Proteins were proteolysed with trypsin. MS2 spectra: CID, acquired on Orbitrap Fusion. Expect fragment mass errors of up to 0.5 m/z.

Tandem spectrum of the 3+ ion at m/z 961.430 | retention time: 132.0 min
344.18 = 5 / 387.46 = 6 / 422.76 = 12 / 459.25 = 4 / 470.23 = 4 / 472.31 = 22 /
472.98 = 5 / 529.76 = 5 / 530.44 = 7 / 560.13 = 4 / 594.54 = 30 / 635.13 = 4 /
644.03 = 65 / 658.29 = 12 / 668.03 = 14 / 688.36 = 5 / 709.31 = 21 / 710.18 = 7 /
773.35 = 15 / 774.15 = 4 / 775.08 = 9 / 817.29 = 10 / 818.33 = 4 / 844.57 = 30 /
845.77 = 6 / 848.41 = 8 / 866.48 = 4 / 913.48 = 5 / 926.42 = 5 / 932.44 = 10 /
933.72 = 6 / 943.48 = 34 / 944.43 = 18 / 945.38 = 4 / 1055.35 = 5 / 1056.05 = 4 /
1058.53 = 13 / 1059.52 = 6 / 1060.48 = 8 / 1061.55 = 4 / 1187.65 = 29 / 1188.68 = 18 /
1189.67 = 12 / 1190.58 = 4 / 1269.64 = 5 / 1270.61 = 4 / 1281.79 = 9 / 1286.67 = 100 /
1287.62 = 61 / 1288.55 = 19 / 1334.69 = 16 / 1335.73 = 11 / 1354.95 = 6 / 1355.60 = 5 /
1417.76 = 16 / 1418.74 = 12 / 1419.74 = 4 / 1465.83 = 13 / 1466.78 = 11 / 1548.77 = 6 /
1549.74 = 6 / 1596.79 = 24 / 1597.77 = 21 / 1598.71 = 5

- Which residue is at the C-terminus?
  That is arginine (R).

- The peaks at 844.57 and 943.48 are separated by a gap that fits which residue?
  Gap 98.91: valine (V), residue mass 99.07.

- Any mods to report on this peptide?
  Yes. Reportable: a TMT 6/10/11-plex tag on the N-terminus.

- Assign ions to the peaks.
  y3 +HFR at 459.25 | y5 +QT at 688.36 | y6 +E at 817.29 | y7 +D at 932.44 | y8 +Q at 1060.48 | y10 +PE at 1286.67 | y10^2 at 644.03 | y11 +M at 1417.76 | y11^2 at 709.31 | y12 +M at 1548.77 | y12^2 at 775.08 | y13^2 +F at 848.41 | b1 +(tmt)-N at 344.18 | b2 +W at 530.44 | b3 +Q at 658.29 | b4 +D at 773.35 | b5 +A at 844.57 | b5^2 at 422.76 | b6 +V at 943.48 | b6^2 at 472.31 | b7 +D at 1058.53 | b8 +E at 1187.65 | b8^2 at 594.54 | b9 +F at 1334.69 | b9^2 at 668.03 | b10 +M at 1465.83 | b11 +M at 1596.79 | b20^2 at 1354.95 | y10-NH3 at 1269.64 | y6 M+1 at 818.33 | b6 M+1 at 944.43 | b7 M+1 at 1059.52 | y8 M+1 at 1061.55 | b8 M+1 at 1188.68 | y10-NH3 M+1 at 1270.61 | y10 M+1 at 1287.62 | b9 M+1 at 1335.73 | y11 M+1 at 1418.74 | b10 M+1 at 1466.78 | y12 M+1 at 1549.74 | b11 M+1 at 1597.77

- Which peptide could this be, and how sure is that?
  (tmt)-NWQDAVDEFMMPEQDEQTHFR (near certain)

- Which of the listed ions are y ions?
  y3, y5, y6, y7, y8, y10, y11, y12 and y13.

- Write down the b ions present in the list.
  b1, b2, b3, b4, b5, b6, b7, b8, b9, b10, b11 and b20.

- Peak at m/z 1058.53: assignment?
  The signal at m/z 1058.53 corresponds to b7, namely the first 7 residues (NWQDAVD), charge 1+.